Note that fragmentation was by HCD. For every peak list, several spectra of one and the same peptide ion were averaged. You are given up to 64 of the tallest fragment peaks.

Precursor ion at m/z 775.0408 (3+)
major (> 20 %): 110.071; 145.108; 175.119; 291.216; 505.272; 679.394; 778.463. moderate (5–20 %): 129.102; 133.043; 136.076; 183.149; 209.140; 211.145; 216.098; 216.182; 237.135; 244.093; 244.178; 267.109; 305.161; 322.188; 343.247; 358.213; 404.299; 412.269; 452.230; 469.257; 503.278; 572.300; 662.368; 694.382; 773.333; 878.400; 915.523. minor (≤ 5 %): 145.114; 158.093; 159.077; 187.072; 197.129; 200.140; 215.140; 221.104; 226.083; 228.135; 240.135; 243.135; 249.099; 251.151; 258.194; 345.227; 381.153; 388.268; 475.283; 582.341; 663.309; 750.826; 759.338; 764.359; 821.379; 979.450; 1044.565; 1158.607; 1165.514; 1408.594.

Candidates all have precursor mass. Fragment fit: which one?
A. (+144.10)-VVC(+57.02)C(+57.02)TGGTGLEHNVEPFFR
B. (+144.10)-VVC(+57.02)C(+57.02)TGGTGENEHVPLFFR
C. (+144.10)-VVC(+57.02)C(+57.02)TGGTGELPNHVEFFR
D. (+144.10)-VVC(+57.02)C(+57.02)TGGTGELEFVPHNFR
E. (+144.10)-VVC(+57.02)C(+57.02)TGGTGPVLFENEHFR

B
Compare the matched b and y ions: 11 for A, 20 for B, 13 for C, 12 for D and 10 for E.

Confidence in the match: 99%
Fragment annotation: 110.07: imm(H) | 133.04: imm(C(cam)) | 145.11: tag ion | 158.09: y1-17 | 159.08: internal TG | 175.12: y1 | 183.15: internal PL-28 | 187.07: internal GE | 197.13: internal VP | 209.14: internal HV-28 | 211.15: internal PL | 216.10: internal TGG | 216.18: a1 | 226.08: internal EN-18 | 237.14: internal HV | 244.09: internal EN | 244.18: b1 | 249.10: internal EH-18 | 267.11: internal EH | 305.16: y2-17 | 322.19: y2 | 343.25: b2 | 358.21: internal PLF | 381.15: internal NEH | 452.23: y3-17 | 469.26: y3 | 475.28: a3 | 503.28: b3 | 582.34: y4 | 662.37: y5-17 | 663.31: b4 | 679.39: y5 | 764.36: b5 | 773.33: b13^2 | 778.46: y6 | 821.38: b6 | 878.40: b7 | 915.52: y7 | 979.45: b8 | 1044.57: y8 | 1158.61: y9 | 1165.51: b10 | 1408.59: b12